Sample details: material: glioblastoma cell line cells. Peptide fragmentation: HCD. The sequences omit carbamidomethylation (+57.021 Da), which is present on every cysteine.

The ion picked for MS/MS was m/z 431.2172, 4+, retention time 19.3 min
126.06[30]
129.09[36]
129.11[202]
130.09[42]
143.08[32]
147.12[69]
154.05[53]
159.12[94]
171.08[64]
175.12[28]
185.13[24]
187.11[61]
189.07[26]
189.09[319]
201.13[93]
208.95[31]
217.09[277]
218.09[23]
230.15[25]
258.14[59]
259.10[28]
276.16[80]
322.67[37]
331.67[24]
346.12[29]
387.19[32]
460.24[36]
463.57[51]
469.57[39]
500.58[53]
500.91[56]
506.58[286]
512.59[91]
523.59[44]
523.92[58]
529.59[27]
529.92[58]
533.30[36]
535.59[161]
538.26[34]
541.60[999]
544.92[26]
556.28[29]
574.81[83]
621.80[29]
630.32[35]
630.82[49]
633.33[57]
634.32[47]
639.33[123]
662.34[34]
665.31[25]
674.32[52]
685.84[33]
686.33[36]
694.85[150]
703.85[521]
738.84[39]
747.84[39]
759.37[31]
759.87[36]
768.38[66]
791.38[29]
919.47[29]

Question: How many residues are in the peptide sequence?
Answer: 14 amino acid residues.

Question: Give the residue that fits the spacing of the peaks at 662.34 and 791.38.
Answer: They sit 129.04 apart, and that matches glutamate (E) (residue mass 129.04).

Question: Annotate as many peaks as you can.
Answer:
276.16  y2 +EK
533.30  y4 +KE
662.34  y5 +E
331.67  y5(2+)
791.38  y6 +E
919.47  y7 +K
460.24  y7(2+)
574.81  y9(2+) +TK
639.33  y10(2+) +E
703.85  y11(2+) +E
469.57  y11(3+)
768.38  y12(2+) +E
512.59  y12(3+)
541.60  y13(3+) +S
258.14  y2-18
387.19  y3-18
322.67  y5-18(2+)
630.32  y10-18(2+)
630.82  y10-17(2+)
694.85  y11-18(2+)
759.37  y12-18(2+)
759.87  y12-17(2+)
230.15  internal-TK
346.12  internal-SEE

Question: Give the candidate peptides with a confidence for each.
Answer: VSEEETKKEEKEEK
Estimated confidence: firm

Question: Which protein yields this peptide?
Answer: Protein NOXP20 (FAM114A1, Q8IWE2), residues 410 to 423.

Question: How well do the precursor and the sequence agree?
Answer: The m/z calculates to 431.2164, so the error is +1.7 ppm.

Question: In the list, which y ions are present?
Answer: y2, y4, y5, y6, y7, y9, y10, y11, y12 and y13.

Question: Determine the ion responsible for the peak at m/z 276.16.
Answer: Peak at m/z 276.16, assigned y2: the last 2 residues (EK), charge 1+.